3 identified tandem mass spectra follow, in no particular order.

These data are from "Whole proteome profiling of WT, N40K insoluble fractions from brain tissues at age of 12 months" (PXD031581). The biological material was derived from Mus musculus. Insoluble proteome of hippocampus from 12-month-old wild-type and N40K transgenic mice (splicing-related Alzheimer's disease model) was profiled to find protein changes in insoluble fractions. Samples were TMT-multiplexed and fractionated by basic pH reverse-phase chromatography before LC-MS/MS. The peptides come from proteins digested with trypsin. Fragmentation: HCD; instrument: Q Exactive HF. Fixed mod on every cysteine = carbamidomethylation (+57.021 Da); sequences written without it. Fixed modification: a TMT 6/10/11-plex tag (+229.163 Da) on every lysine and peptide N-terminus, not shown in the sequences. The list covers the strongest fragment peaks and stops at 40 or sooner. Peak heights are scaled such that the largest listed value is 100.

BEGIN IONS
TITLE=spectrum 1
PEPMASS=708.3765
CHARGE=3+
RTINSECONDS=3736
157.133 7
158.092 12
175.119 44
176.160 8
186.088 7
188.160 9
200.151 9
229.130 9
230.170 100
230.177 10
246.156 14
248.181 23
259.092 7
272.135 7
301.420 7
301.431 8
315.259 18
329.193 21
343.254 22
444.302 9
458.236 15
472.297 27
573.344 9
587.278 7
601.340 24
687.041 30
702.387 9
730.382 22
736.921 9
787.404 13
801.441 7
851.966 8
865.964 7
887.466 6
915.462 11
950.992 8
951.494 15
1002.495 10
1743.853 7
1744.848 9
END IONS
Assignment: LEEEGQSLKEEM[+15.9949]AR (confidence 99%)
Modifications: oxidation on M12 | Formula: C83[13C]8H153N21[15N]2O32S | Source protein: Glial fibrillary acidic protein (Gfap, P03995) | Position in protein: 328-341 | Order not fixed by the main ion series: L8-K9
Annotated peaks: 158.092: y1-NH3; 175.119: y1; 186.088: int(GQ); 229.130: y2-NH3; 230.170: intact tag; 246.156: y2; 259.092: int(EE); 315.259: a1; 329.193: y3-CH4SO; 343.254: b1; 444.302: a2; 458.236: y4-CH4SO; 472.297: b2; 573.344: a3; 587.278: y5-CH4SO; 601.340: b3; 687.041: precursor-CH4SO 3+; 702.387: a4; 730.382: b4; 736.921: b9 2+; 787.404: b5; 801.441: b10 2+; 865.964: b11 2+; 887.466: a6; 915.462: b6; 1002.495: b7

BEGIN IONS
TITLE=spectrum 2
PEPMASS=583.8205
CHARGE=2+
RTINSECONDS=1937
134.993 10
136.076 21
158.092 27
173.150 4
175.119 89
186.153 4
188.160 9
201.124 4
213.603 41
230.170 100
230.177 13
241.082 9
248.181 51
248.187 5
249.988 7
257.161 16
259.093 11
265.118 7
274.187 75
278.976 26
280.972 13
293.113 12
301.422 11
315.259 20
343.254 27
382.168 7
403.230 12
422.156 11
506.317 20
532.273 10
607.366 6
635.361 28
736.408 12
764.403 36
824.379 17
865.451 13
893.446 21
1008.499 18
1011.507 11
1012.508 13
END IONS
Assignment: IYEEEVR (confidence 90%)
Modifications: only the fixed ones | Formula: C49[13C]4H84N11[15N]O17 | Source protein: Glial fibrillary acidic protein (Gfap, P03995) | Position in protein: 200-206 | Order not fixed by the main ion series: none
Annotated peaks: 136.076: immonium Y; 158.092: y1-NH3; 175.119: y1; 230.170: intact tag; 241.082: int(EE-H2O); 257.161: y2-NH3; 259.093: int(EE); 265.118: int(YE-CO); 274.187: y2; 293.113: int(YE); 315.259: a1; 343.254: b1; 403.230: y3; 422.156: int(YEE); 506.317: b2; 532.273: y4; 607.366: a3; 635.361: b3; 736.408: a4; 764.403: b4; 824.379: y6; 865.451: a5; 893.446: b5

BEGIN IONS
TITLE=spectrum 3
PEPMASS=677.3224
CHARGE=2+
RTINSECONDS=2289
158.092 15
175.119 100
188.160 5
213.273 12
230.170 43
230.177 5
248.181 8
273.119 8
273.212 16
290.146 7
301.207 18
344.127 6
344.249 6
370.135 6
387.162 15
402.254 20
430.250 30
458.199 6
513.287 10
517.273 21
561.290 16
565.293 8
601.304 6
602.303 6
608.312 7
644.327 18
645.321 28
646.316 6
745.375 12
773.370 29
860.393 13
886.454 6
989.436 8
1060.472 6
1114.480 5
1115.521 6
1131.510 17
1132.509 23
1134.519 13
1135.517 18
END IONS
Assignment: AEMM[+15.9949]ELNDR (confidence 98%)
Modifications: oxidation on M4 | Formula: C51[13C]4H93N14[15N]O20S2 | Source protein: Glial fibrillary acidic protein (Gfap, P03995) | Position in protein: 68-76 | Order not fixed by the main ion series: L6-N7
Annotated peaks: 158.092: y1-NH3; 175.119: y1; 230.170: intact tag; 273.119: y2-NH3; 273.212: a1; 290.146: y2; 301.207: b1; 387.162: y3-NH3; 402.254: a2; 430.250: b2; 517.273: y4; 561.290: b3; 644.327: b4-CH4SO; 645.321: precursor-CH4SO 2+; 646.316: y5; 773.370: b5-CH4SO; 860.393: y7-CH4SO; 886.454: b6-CH4SO; 989.436: y8-CH4SO; 1115.521: b8-CH4SO